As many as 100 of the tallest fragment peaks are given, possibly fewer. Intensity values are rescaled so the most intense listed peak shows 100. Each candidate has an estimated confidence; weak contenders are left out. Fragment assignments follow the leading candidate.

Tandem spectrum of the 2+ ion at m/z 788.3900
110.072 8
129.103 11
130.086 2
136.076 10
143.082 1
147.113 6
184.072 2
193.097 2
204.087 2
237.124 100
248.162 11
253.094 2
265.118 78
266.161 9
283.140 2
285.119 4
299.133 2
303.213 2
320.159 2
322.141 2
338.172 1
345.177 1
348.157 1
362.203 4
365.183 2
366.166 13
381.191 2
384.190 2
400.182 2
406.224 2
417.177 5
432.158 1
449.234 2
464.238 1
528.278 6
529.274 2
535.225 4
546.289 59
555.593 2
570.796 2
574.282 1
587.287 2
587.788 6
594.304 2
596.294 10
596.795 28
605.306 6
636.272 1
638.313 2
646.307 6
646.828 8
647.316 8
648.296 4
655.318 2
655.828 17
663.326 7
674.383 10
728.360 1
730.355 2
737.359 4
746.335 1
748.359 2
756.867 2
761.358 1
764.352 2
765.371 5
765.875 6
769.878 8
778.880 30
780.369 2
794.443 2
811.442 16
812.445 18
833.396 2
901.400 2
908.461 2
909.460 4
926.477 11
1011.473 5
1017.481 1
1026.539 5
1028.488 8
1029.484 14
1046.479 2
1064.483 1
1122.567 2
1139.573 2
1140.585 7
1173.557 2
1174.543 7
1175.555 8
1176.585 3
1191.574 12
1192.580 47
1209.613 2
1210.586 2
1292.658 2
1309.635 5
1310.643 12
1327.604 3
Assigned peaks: 147.113 [y1 +K]; 248.162 [y2 +T]; 362.203 [y3 +N]; 449.234 [y4 +S]; 546.289 [y5 +P]; 674.383 [y6 +K]; 811.442 [y7 +H]; 406.224 [y7++]; 901.400 [b7]; 1029.484 [b8 +K]; 1327.604 [b11 +PSN]; 129.103 [y1-H2O]; 130.086 [y1-NH3]; 345.177 [y3-NH3]; 528.278 [y5-H2O]; 908.461 [y8-NH3]; 746.335 [b6-H2O]; 1011.473 [b8-H2O]; 778.880 [p-H2O++]; 299.133 [internal PSN]; 400.182 [internal PSNT]; 110.072 [H immonium]; 136.076 [Y immonium]; 812.445 [y7 iso1]; 909.460 [y8-NH3 iso1]
Peptide: YIC(cam)NVNHKPSNTK with an M+1 precursor, 85%
Chemical formula: C67H107N21O21S; Measured neutral mass: 1574.765 Da (M+1 peak); Stretches of unproven order: Y1-N6

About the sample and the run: Organism: Homo sapiens. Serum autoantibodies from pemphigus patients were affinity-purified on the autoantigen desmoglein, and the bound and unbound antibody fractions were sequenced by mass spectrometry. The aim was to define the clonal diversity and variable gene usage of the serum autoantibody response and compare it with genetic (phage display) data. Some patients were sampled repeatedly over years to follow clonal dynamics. Sample conditions: material: serum antibodies; extract: desmoglein affinity-purified (bound) fraction; method: LC-MS/MS, Q Exactive Plus. Fragmented using HCD.